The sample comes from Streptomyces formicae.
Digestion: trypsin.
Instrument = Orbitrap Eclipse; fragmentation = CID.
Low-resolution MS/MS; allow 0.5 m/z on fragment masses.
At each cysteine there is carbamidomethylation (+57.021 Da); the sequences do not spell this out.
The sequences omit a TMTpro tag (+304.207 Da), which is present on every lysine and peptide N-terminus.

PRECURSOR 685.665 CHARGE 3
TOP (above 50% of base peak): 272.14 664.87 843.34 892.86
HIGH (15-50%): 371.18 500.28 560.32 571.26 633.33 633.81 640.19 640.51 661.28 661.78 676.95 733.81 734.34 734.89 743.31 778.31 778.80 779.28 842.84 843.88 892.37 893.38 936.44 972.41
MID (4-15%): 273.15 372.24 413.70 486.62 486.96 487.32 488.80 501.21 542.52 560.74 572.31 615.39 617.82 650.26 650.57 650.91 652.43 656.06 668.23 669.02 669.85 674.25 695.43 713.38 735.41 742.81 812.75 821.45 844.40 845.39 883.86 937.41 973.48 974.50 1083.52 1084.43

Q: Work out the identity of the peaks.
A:
272.14  y2+ +PR
371.18  y3+ +V
500.28  y4+ +E
571.26  y5+ +A
734.34  y6+ +Y
821.45  y7+ +S
936.44  y8+ +D
1083.52  y9+ +F
542.52  y9++
713.38  b4+
972.41  b6+ +MQ
560.32  b7++ +F
617.82  b8++ +D
661.28  b9++ +S
743.31  b10++ +Y
778.80  b11++ +A
843.34  b12++ +E
892.86  b13++ +V
695.43  b4-H2O+
652.43  b9-H2O++
733.81  b10-H2O++
372.24  y3+ isotope
501.21  y4+ isotope
572.31  y5+ isotope
973.48  b6+ isotope

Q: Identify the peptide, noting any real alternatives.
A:
  ASYSMQFDSYAEVPR, probability 99%

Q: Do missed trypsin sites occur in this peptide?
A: No missed sites.